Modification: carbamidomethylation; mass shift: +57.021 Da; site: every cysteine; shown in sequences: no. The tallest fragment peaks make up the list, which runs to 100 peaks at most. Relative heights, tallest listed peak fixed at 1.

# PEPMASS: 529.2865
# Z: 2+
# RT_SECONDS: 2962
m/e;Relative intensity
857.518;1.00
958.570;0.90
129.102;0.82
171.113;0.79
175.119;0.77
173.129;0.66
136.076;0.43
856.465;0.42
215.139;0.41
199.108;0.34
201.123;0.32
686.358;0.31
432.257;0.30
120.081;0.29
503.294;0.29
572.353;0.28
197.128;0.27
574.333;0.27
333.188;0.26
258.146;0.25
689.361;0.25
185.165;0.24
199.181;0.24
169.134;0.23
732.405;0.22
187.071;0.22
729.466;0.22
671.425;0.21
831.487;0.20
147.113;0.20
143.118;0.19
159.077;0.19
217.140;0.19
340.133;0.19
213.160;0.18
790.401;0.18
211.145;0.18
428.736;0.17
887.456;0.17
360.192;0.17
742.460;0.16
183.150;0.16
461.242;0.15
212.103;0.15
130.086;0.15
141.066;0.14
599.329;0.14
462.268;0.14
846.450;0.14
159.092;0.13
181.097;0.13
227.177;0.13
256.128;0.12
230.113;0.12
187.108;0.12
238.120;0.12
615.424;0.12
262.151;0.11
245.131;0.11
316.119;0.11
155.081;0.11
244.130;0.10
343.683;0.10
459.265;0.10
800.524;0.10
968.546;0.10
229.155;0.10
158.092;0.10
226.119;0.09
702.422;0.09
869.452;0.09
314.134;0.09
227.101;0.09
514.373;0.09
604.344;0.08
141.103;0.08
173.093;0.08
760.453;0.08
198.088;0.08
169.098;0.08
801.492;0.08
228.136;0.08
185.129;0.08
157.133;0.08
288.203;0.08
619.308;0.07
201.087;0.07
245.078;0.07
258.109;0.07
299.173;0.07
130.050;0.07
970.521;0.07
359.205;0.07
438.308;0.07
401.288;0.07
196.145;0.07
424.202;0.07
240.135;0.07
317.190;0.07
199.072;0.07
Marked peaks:
175.119: y1
459.265: y4
572.353: y5
671.425: y6
742.460: y7
187.071: b2
316.119: b3
158.092: y1-NH3
159.077: a2
First choice: ADEAVLNLGR (strong, 90%)
Modifications: none
Theoretical neutral mass: 1056.5564 Da
Precursor mass error: +2.0 ppm
Explained intensity: 11%
Bonds covered: 6 of 9
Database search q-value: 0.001
Protein match: SYO1-like TPR repeats domain-containing protein (SEPCBS57363_000282, A0ABP0D3V5)
Location: 750-759
Residues the ladder does not order: A1-D2, N7-G9

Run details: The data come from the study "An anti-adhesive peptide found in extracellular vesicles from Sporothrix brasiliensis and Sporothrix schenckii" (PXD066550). The origin of the sample is Sporothrix sp. The peptides come from proteins digested with trypsin. Data were collected with HCD fragmentation on Orbitrap Exploris 480.